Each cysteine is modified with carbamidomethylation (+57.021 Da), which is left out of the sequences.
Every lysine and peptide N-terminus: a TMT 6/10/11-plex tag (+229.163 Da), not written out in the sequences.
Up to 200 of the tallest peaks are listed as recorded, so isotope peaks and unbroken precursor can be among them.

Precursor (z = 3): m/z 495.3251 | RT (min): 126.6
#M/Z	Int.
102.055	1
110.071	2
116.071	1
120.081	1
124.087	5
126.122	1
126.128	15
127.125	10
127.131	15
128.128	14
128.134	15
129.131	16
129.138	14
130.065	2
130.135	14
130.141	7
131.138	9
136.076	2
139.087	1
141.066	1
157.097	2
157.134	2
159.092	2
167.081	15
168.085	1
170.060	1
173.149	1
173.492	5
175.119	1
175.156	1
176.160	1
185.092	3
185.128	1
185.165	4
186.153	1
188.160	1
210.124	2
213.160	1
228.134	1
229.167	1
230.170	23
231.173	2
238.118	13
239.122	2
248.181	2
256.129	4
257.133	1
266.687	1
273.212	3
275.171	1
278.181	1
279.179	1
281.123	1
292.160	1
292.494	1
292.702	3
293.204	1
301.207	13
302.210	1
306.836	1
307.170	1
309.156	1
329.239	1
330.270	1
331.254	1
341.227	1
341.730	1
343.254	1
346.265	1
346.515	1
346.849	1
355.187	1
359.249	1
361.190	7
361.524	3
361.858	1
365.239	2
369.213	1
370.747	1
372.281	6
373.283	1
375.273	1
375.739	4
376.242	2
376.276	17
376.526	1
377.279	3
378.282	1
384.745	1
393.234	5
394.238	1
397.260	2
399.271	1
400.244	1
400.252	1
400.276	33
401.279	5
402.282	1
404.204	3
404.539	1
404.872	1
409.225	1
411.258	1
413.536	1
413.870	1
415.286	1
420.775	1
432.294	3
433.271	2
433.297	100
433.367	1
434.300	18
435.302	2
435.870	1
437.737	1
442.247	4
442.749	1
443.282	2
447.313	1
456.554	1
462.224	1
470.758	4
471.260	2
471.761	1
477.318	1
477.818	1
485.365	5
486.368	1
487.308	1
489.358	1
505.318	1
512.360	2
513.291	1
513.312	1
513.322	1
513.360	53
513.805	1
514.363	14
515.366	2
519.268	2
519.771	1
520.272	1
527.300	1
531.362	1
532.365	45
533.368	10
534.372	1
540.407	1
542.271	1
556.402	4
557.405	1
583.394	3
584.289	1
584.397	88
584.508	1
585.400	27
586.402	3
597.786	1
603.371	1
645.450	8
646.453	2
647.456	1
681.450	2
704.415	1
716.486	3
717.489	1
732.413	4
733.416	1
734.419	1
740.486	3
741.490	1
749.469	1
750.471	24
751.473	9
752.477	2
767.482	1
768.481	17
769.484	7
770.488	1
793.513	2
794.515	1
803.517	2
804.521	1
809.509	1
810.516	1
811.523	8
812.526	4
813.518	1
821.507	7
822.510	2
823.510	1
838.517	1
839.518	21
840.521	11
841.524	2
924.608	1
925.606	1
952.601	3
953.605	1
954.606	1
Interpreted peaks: 376.276 (y1 +K), 433.297 (y2 +G), 532.365 (y3 +V), 266.687 (y3++), 645.450 (y4 +L), 716.486 (y5 +A), 803.517 (y6 +S), 301.207 (b1 +A), 400.276 (b2 +V), 513.360 (b3 +I), 584.397 (b4 +A), 681.450 (b5 +P), 768.481 (b6 +S), 839.518 (b7 +A), 952.601 (b8 +L), 359.249 (y1-NH3), 415.286 (y2-H2O), 750.471 (b6-H2O), 821.507 (b7-H2O), 273.212 (a1), 372.281 (a2), 485.365 (a3), 556.402 (a4), 740.486 (a6), 811.523 (a7), 924.608 (a8), 157.097 (internal-VG), 157.134 (internal-IA-CO), 167.081 (internal-PS-H2O), 185.092 (internal-PS), 185.128 (internal-IA), 185.165 (internal-VI-CO), 213.160 (internal-VI), 238.118 (internal-APS-H2O), 256.129 (internal-APS), 369.213 (internal-IAPS), 230.170 (intact tag), 126.122 (reporter), 126.128 (reporter), 127.125 (reporter), 127.131 (reporter), 128.128 (reporter), 128.134 (reporter), 129.131 (reporter), 129.138 (reporter), 130.135 (reporter), 130.141 (reporter), 131.138 (reporter), 168.085 (internal-PS-H2O isotope), 231.173 (intact tag isotope), 239.122 (internal-APS-H2O isotope), 257.133 (internal-APS isotope), 302.210 (b1 isotope), 373.283 (a2 isotope), 377.279 (y1 isotope), 378.282 (y1 2nd isotope), 401.279 (b2 isotope), 402.282 (b2 2nd isotope), 434.300 (y2 isotope), 435.302 (y2 2nd isotope), 486.368 (a3 isotope), 514.363 (b3 isotope), 515.366 (b3 2nd isotope), 533.368 (y3 isotope), 534.372 (y3 2nd isotope), 557.405 (a4 isotope), 585.400 (b4 isotope), 586.402 (b4 2nd isotope), 646.453 (y4 isotope), 647.456 (y4 2nd isotope), 717.489 (y5 isotope), 741.490 (a6 isotope), 751.473 (b6-H2O isotope), 752.477 (b6-H2O 2nd isotope), 769.484 (b6 isotope), 770.488 (b6 2nd isotope), 804.521 (y6 isotope), 812.526 (a7 isotope), 822.510 (b7-H2O isotope), 823.510 (b7-H2O 2nd isotope), 840.521 (b7 isotope), 841.524 (b7 2nd isotope), 925.606 (a8 isotope), 953.605 (b8 isotope), 954.606 (b8 2nd isotope)
Likeliest peptide: AVIAPSALVGK
Certainty: firm, 99%
Modified residues: only the fixed ones | Molecular formula: C63[13C]8H124N14[15N]2O17 | Explained intensity: 85% | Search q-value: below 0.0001 | Protein's organism: Sus scrofa | Precursor neutral mass: 1482.953 Da | Residues the ladder does not order: none

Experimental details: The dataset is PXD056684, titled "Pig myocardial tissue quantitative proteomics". Taxonomy: Sus scrofa domesticus. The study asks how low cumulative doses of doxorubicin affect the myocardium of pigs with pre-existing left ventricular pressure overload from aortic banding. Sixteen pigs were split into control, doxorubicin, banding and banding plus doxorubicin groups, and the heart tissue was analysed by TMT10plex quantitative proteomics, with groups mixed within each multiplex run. Sample details: strain: Large White; material: myocardial tissue. Cleavage enzyme: trypsin. Precursors were fragmented using HCD; instrument: Orbitrap Fusion.